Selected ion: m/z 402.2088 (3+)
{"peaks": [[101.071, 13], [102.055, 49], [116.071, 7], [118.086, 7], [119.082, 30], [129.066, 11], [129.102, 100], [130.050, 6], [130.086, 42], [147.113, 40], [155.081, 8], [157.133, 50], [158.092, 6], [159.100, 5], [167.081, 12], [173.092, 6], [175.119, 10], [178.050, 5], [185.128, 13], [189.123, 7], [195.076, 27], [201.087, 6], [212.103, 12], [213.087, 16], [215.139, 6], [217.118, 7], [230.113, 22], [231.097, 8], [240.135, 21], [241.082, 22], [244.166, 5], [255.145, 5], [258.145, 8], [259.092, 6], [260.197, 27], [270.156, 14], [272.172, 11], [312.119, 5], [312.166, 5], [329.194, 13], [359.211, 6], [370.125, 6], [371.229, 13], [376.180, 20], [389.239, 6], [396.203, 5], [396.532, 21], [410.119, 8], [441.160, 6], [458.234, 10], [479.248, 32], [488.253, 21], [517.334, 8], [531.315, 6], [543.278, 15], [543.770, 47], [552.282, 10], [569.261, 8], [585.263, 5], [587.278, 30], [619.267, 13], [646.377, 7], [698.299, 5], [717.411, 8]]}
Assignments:
147.11 → y1
260.20 → y2
389.24 → y3
517.33 → y4
646.38 → y5
717.41 → y6
359.21 → y6(2+)
488.25 → y8(2+)
552.28 → y9(2+)
230.11 → b2
129.10 → y1-18
130.09 → y1-17
371.23 → y3-18
479.25 → y8-18(2+)
543.28 → y9-18(2+)
543.77 → y9-17(2+)
212.10 → b2-18
213.09 → b2-17
396.20 → prec-18(3+)
396.53 → prec-17(3+)
101.07 → immonium Q
102.06 → immonium E
Proposed peptides:
1) TQEEAEKELK	90%
Formula: C50H85N13O21
Calculated monoisotopic mass: 1203.5983 Da
Error: +5.2 ppm
Explained intensity: 53%
Bonds covered: 8 of 9
From protein: Glucose-6-phosphate isomerase (bma-gpi-1, A0A0I9NC48)
Location: 811-820
Measured neutral mass: 1203.605 Da

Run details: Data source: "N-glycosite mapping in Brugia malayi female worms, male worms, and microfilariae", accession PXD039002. The sample material stems from Brugia malayi. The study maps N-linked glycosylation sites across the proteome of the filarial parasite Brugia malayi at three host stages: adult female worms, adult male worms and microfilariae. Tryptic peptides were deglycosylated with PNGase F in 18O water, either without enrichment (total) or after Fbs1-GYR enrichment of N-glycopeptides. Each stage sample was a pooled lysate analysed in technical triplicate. Experimental condition: material: whole worms; time: adult male; treatment: PNGase F deglycosylation in 18O water; extract: total tryptic peptides (no enrichment). Cleavage enzyme: trypsin. Instrument of acquisition: Q Exactive.